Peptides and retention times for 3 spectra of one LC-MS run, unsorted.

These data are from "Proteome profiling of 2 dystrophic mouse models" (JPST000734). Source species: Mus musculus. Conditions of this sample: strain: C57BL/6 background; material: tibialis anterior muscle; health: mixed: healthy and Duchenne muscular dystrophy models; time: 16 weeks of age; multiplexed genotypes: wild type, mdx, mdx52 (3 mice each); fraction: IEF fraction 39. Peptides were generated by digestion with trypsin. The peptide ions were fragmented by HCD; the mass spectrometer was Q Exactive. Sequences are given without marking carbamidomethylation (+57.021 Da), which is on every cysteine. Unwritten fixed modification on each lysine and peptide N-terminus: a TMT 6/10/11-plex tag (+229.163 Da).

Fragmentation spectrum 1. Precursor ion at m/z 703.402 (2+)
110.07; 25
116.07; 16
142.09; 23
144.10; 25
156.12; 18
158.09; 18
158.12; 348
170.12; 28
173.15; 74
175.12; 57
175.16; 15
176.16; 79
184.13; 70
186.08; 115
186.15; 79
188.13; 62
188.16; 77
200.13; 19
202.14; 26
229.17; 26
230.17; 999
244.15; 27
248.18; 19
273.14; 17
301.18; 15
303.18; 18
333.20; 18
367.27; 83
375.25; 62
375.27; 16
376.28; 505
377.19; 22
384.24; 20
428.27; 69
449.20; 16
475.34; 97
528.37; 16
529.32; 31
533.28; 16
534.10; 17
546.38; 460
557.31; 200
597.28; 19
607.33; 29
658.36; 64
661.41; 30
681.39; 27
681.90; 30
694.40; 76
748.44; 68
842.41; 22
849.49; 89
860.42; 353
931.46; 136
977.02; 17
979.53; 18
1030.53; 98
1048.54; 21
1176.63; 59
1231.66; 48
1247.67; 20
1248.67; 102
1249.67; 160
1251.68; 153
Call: PTETSDAVK (prob. 0.99)
Labelled peaks:
110.07; 25 = ?
116.07; 16 = ?
142.09; 23 = ?
144.10; 25 = ?
156.12; 18 = ?
158.09; 18 = ?
158.12; 348 = ?
170.12; 28 = ?
173.15; 74 = ?
175.12; 57 = ?
175.16; 15 = ?
176.16; 79 = ?
184.13; 70 = ?
186.08; 115 = ?
186.15; 79 = ?
188.13; 62 = ?
188.16; 77 = ?
200.13; 19 = ?
202.14; 26 = ?
229.17; 26 = ?
230.17; 999 = intact tag
244.15; 27 = ?
248.18; 19 = ?
273.14; 17 = ?
301.18; 15 = ?
303.18; 18 = ?
333.20; 18 = ?
367.27; 83 = ?
375.25; 62 = ?
375.27; 16 = ?
376.28; 505 = y(1)
377.19; 22 = ?
384.24; 20 = ?
428.27; 69 = b(2)
449.20; 16 = ?
475.34; 97 = y(2)
528.37; 16 = y(3)-H2O
529.32; 31 = a(3)
533.28; 16 = ?
534.10; 17 = ?
546.38; 460 = y(3)
557.31; 200 = b(3)
597.28; 19 = ?
607.33; 29 = ?
658.36; 64 = b(4)
661.41; 30 = y(4)
681.39; 27 = ?
681.90; 30 = ?
694.40; 76 = p-H2O++
748.44; 68 = y(5)
842.41; 22 = b(6)-H2O
849.49; 89 = y(6)
860.42; 353 = b(6)
931.46; 136 = b(7)
977.02; 17 = ?
979.53; 18 = ?
1030.53; 98 = b(8)
1048.54; 21 = ?
1176.63; 59 = ?
1231.66; 48 = ?
1247.67; 20 = ?
1248.67; 102 = ?
1249.67; 160 = ?
1251.68; 153 = ?
RT (min): 26.6

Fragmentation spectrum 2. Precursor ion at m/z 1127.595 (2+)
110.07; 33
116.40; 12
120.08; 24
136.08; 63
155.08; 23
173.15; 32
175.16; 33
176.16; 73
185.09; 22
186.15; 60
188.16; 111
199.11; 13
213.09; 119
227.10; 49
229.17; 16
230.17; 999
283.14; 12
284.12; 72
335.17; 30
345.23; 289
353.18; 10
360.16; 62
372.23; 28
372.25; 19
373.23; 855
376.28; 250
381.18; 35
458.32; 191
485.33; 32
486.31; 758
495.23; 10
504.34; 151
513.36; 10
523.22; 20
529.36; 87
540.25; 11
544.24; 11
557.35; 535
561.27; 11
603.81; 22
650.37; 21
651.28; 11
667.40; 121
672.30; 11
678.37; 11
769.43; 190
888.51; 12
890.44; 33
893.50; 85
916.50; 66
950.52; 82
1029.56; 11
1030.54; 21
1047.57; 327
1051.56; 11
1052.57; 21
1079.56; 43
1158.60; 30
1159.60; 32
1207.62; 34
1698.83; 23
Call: E[Methyl]LAPDFYQPGPEYQK (prob. 0.90)
Labelled peaks:
110.07; 33 = ?
116.40; 12 = ?
120.08; 24 = Imm-F
136.08; 63 = Imm-Y
155.08; 23 = int. PG
173.15; 32 = ?
175.16; 33 = ?
176.16; 73 = ?
185.09; 22 = int. PD-CO
186.15; 60 = ?
188.16; 111 = ?
199.11; 13 = int. PE-CO
213.09; 119 = int. PD
227.10; 49 = int. PE
229.17; 16 = ?
230.17; 999 = intact tag
283.14; 12 = ?
284.12; 72 = int. APD
335.17; 30 = ?
345.23; 289 = a(1)
353.18; 10 = ?
360.16; 62 = int. PDF
372.23; 28 = ?
372.25; 19 = ?
373.23; 855 = b(1)
376.28; 250 = y(1)
381.18; 35 = int. PGPE
458.32; 191 = a(2)
485.33; 32 = ?
486.31; 758 = b(2)
495.23; 10 = ?
504.34; 151 = y(2)
513.36; 10 = ?
523.22; 20 = int. PDFY
529.36; 87 = a(3)
540.25; 11 = ?
544.24; 11 = int. PGPEY
557.35; 535 = b(3)
561.27; 11 = ?
603.81; 22 = ?
650.37; 21 = y(3)-NH3
651.28; 11 = int. PDFYQ
667.40; 121 = y(3)
672.30; 11 = int. PGPEYQ
678.37; 11 = ?
769.43; 190 = b(5)
888.51; 12 = a(6)
890.44; 33 = ?
893.50; 85 = y(5)
916.50; 66 = b(6)
950.52; 82 = y(6)
1029.56; 11 = y(7)-H2O
1030.54; 21 = y(7)-NH3
1047.57; 327 = y(7)
1051.56; 11 = ?
1052.57; 21 = ?
1079.56; 43 = b(7)
1158.60; 30 = y(8)-NH3
1159.60; 32 = y(8)-NH3 isotope
1207.62; 34 = b(8)
1698.83; 23 = ?
RT (min): 51.7

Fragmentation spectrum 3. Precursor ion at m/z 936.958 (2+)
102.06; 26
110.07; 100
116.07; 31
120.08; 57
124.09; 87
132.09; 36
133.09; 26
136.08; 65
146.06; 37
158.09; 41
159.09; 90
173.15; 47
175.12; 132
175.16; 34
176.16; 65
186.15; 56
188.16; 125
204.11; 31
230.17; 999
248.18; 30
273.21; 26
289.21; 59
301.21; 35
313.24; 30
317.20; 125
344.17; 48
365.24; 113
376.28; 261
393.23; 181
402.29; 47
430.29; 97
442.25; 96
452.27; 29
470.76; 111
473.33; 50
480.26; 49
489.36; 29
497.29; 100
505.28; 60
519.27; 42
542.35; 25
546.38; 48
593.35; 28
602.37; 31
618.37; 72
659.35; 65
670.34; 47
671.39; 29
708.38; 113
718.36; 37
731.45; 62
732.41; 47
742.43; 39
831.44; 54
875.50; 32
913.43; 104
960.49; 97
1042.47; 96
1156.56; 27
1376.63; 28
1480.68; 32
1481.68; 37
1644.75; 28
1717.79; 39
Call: YSW[Trp->Kynurenin]QDEIAQGTWR (prob. 0.90)
Labelled peaks:
102.06; 26 = Imm-E
110.07; 100 = ?
116.07; 31 = ?
120.08; 57 = ?
124.09; 87 = ?
132.09; 36 = ?
133.09; 26 = ?
136.08; 65 = Imm-Y
146.06; 37 = ?
158.09; 41 = y(1)-NH3
159.09; 90 = Imm-W
173.15; 47 = ?
175.12; 132 = y(1)
175.16; 34 = ?
176.16; 65 = ?
186.15; 56 = ?
188.16; 125 = ?
204.11; 31 = ?
230.17; 999 = intact tag
248.18; 30 = ?
273.21; 26 = ?
289.21; 59 = ?
301.21; 35 = ?
313.24; 30 = ?
317.20; 125 = ?
344.17; 48 = y(2)-NH3
365.24; 113 = a(1)
376.28; 261 = ?
393.23; 181 = b(1)
402.29; 47 = ?
430.29; 97 = ?
442.25; 96 = ?
452.27; 29 = a(2)
470.76; 111 = ?
473.33; 50 = ?
480.26; 49 = b(2)
489.36; 29 = ?
497.29; 100 = ?
505.28; 60 = ?
519.27; 42 = y(4)
542.35; 25 = ?
546.38; 48 = ?
593.35; 28 = ?
602.37; 31 = ?
618.37; 72 = ?
659.35; 65 = ?
670.34; 47 = b(3)
671.39; 29 = ?
708.38; 113 = ?
718.36; 37 = y(6)
731.45; 62 = ?
732.41; 47 = ?
742.43; 39 = ?
831.44; 54 = y(7)
875.50; 32 = ?
913.43; 104 = b(5)
960.49; 97 = y(8)
1042.47; 96 = b(6)
1156.56; 27 = ?
1376.63; 28 = y(11)-NH3
1480.68; 32 = y(12)
1481.68; 37 = y(12) isotope
1644.75; 28 = ?
1717.79; 39 = ?
RT (min): 48.3